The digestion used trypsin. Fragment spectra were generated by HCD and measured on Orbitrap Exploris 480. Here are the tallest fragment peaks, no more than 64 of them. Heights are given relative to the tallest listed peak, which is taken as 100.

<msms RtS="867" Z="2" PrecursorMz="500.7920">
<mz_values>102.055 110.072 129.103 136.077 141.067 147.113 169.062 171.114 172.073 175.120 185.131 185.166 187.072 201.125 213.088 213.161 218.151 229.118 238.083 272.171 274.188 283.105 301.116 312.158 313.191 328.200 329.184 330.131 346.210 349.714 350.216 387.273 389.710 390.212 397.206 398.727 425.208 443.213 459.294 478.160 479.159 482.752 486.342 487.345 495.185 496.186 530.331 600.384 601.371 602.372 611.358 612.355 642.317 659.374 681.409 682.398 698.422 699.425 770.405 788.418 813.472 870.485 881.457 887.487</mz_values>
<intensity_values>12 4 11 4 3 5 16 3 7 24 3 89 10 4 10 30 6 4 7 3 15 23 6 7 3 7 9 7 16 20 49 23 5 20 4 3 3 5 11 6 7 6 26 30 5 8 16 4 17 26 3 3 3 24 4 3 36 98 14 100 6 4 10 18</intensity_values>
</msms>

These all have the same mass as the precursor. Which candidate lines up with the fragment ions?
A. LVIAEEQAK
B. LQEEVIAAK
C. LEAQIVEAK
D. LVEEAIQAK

Which one? D, LVEEAIQAK. b and y ion matches: 6 for A, 3 for B, 3 for C and 9 for D.

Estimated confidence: firm, 99%
Peaks accounted for:
788.418 y7
185.166 a2
213.161 b2
659.374 y6
887.487 y8
346.210 y3
530.331 y5
770.405 y7-H2O
102.055 Imm-E
459.294 y4
129.103 y1-H2O
329.184 y3-NH3
328.200 y3-H2O
330.131 internal EEA
218.151 y2
443.213 internal EEAI
147.113 y1
201.125 y2-NH3
Looks chimeric with: EGNPDVIVR (2+), giving y1 175.120, b2 187.072, y2 274.188, b3 301.116, y3 387.273, y4 486.342, y5 601.371, y6 698.422